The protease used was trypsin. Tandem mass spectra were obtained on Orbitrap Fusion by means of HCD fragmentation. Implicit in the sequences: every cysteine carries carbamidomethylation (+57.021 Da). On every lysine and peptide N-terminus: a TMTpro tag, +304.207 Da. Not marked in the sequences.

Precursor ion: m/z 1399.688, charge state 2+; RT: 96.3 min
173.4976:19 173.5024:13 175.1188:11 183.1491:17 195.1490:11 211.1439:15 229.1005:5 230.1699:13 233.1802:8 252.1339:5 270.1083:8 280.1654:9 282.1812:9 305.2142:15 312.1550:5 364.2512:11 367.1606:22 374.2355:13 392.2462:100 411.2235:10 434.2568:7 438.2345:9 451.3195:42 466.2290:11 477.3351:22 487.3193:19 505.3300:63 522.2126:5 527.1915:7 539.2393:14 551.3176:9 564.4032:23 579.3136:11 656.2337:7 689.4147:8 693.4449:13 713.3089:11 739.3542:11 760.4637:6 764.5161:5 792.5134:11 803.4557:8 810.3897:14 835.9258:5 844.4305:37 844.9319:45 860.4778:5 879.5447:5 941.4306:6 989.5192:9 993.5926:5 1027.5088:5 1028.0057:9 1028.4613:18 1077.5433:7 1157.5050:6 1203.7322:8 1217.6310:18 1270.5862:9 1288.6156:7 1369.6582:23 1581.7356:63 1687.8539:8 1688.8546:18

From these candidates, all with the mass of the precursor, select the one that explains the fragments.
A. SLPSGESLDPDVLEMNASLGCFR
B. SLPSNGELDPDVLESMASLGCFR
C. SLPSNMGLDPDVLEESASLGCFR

Answer: B, SLPSNGELDPDVLESMASLGCFR. Per candidate, the matched b and y ions number 7 for A, 17 for B and 8 for C.

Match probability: 99%
Peak assignments: 175.1188 is y1, 539.2393 is y4, 739.3542 is y6, 810.3897 is y7, 941.4306 is y8, 1028.4613 is y9, 1157.5050 is y10, 1270.5862 is y11, 1369.6582 is y12, 1581.7356 is y14, 392.2462 is b1, 505.3300 is b2, 689.4147 is b4, 803.4557 is b5, 860.4778 is b6, 989.5192 is b7, 1217.6310 is b9, 522.2126 is y4-17, 487.3193 is b2-18, 364.2512 is a1, 477.3351 is a2, 183.1491 is LP-28 internal, 211.1439 is LP internal, 312.1550 is PDV internal, 305.2142 is intact tag